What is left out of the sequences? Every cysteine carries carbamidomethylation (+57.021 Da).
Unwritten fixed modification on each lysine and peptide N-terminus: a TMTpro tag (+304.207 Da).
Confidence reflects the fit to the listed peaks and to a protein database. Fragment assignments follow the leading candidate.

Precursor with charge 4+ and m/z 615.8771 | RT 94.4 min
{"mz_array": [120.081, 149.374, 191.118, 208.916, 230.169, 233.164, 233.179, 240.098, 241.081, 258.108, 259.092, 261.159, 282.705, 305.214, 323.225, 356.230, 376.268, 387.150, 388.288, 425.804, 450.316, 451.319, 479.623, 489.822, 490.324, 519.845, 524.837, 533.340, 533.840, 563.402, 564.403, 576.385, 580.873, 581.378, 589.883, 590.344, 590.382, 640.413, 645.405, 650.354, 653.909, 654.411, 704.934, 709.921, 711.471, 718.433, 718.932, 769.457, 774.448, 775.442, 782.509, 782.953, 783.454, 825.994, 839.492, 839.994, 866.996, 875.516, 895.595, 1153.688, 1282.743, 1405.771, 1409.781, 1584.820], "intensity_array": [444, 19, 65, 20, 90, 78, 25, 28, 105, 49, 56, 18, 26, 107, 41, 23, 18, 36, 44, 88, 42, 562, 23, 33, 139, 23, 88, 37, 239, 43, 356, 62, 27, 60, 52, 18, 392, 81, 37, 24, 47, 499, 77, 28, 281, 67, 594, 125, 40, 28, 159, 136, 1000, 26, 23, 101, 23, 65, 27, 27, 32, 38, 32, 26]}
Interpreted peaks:
120.081,Imm-F
233.164,int(FL-CO)
240.098,int(QE-H2O)
241.081,int(EE-H2O)
258.108,int(QE)
259.092,int(EE)
261.159,int(FL)
282.705,y(2)^2
305.214,tag ion
387.150,int(QEE)
451.319,y(1)
490.324,b(3)^2
524.837,b(4)-H2O^2
533.840,b(4)^2
564.403,y(2)
581.378,b(5)-H2O^2
590.382,b(5)^2
645.405,b(6)-H2O^2
654.411,b(6)^2
709.921,b(7)-H2O^2
711.471,y(3)
718.932,b(7)^2
774.448,b(8)-H2O^2
782.509,y(4)
783.454,b(8)^2
839.994,b(9)^2
866.996,b(10)-NH3^2
875.516,b(10)^2
895.595,y(5)
1153.688,y(7)
Sequence: KVE[+14.0157]SLQEEIAFLK, 0.70; alternatively other, 0.30

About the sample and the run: The sample was sourced from Homo sapiens. The proteins were cleaved with trypsin. Run on Orbitrap Exploris 480, fragmented with HCD.